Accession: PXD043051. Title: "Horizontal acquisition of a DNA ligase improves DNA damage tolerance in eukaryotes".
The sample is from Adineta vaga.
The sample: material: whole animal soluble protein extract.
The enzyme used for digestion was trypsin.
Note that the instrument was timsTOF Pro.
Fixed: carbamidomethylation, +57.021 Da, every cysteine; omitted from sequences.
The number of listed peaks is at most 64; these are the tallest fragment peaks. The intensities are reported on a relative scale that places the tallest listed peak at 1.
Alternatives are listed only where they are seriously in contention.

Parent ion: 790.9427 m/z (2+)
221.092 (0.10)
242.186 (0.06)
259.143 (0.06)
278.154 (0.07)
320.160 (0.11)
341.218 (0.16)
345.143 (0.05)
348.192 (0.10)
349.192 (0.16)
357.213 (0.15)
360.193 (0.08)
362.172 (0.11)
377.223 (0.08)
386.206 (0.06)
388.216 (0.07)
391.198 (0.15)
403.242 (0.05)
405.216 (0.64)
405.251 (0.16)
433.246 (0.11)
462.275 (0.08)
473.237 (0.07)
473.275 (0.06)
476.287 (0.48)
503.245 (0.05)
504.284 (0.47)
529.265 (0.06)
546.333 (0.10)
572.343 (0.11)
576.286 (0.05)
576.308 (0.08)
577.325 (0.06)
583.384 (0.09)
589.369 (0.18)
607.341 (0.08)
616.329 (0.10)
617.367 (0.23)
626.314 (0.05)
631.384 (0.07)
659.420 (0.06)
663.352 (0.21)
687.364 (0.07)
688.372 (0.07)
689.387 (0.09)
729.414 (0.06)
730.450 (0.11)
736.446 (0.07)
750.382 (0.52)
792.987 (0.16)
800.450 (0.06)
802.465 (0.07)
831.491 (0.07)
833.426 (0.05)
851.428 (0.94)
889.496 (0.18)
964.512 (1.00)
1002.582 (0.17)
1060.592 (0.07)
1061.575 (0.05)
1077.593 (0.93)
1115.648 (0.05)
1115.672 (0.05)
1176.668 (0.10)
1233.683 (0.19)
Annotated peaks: 278.154 y(2), 349.192 y(3), 462.275 y(4), 576.308 y(5), 964.512 y(9), 1077.593 y(10), 1176.668 y(11), 1233.683 y(12), 348.192 b(3), 405.216 b(4), 504.284 b(5), 617.367 b(6), 476.287 a(5), 589.369 a(6), 320.160 internal YGV, 433.246 internal LYGV
Best hit: ALYGVLVTSTNLAMK (prob. 55%) or ALYGVVLTSTNLAMK (prob. 20%) or anything else (prob. 25%)
Two adjacent residues could be the other way round.